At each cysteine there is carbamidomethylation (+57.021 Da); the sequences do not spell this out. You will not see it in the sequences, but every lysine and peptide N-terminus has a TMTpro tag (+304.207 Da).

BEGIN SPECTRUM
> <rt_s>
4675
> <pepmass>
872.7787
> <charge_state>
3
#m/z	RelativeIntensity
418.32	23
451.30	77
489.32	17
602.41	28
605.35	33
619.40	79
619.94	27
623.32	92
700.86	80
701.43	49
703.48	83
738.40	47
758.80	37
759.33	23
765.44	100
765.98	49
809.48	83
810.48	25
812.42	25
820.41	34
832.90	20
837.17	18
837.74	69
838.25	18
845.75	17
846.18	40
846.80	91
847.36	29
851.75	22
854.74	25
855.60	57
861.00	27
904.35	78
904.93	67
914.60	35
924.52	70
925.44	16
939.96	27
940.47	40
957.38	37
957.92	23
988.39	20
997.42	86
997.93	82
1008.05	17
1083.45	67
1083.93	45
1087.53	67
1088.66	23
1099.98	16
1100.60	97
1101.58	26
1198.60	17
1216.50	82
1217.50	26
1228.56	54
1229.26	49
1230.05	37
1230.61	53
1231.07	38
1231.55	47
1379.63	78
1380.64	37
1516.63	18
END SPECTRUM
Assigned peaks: 418.32 = b1 | 451.30 = y1 | 489.32 = b2 | 602.41 = b3 | 619.40 = b8²⁺ | 623.32 = y3 | 700.86 = b9²⁺ | 703.48 = b4 | 738.40 = y4 | 758.80 = y10²⁺ | 765.44 = b10²⁺ | 809.48 = y5 | 810.48 = y5 iso1 | 846.80 = b11²⁺ | 851.75 = y11²⁺ | 904.35 = b12²⁺ | 914.60 = b6 | 924.52 = y6 | 925.44 = y6 iso1 | 940.47 = b13²⁺ | 957.38 = y13²⁺ | 988.39 = b14-H2O²⁺ | 997.42 = b14²⁺ | 1008.05 = y14²⁺ | 1083.45 = b16²⁺ | 1087.53 = y7 | 1088.66 = y7 iso1 | 1099.98 = y16²⁺ | 1100.60 = b7 | 1101.58 = b7 iso1 | 1198.60 = y8-H2O | 1216.50 = y8 | 1217.50 = y8 iso1 | 1379.63 = y9 | 1380.64 = y9 iso1 | 1516.63 = y10
Possible peptides:
- LALTPNWHYEYDADGDK (99%)
Elemental formula: C107[13C]14H176N24[15N]4O36 | Error: -0.4 ppm | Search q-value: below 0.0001 | Taxon: Streptomyces formicae

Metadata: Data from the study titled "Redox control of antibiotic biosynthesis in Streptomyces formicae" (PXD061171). The biological material was derived from Streptomyces formicae. Experimental condition: material: whole-cell biomass; medium: SFM agar; time: 5 days growth. Protein digestion was performed with trypsin. Setup: Orbitrap Eclipse, CID. Fragment tolerance: 0.5 m/z.